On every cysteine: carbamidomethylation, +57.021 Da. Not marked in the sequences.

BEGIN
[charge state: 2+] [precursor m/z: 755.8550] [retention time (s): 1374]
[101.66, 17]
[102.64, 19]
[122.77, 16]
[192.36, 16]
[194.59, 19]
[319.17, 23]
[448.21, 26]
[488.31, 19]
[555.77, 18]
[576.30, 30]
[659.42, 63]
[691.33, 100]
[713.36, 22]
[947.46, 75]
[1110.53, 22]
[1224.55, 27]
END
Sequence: ASGANYSFHKESGR
Confidence in the match: confident, 99%
Formula: C64H95N21O22
Theoretical neutral mass: 1509.6961 Da
Mass error: -0.4 ppm
Intensity explained: 47%
Backbone bonds with an ion: 7 of 13
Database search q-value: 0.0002
Source protein: Drebrin-like protein (DBNL, Q9UJU6)
Measured neutral mass: 1509.695 Da
Marked peaks: 319.17 (y3), 448.21 (y4), 576.30 (y5), 713.36 (y6), 947.46 (y8), 1110.53 (y9), 555.77 (y9++), 1224.55 (y10)

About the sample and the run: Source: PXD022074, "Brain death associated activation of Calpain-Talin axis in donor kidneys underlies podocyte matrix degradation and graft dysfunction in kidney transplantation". The sample was taken from Homo sapiens. Recorded for this sample: run type: fraction series; material: kidney cortex biopsy, pooled; fraction: gel slice 13. Protease: trypsin. These spectra were measured on Q Exactive HF.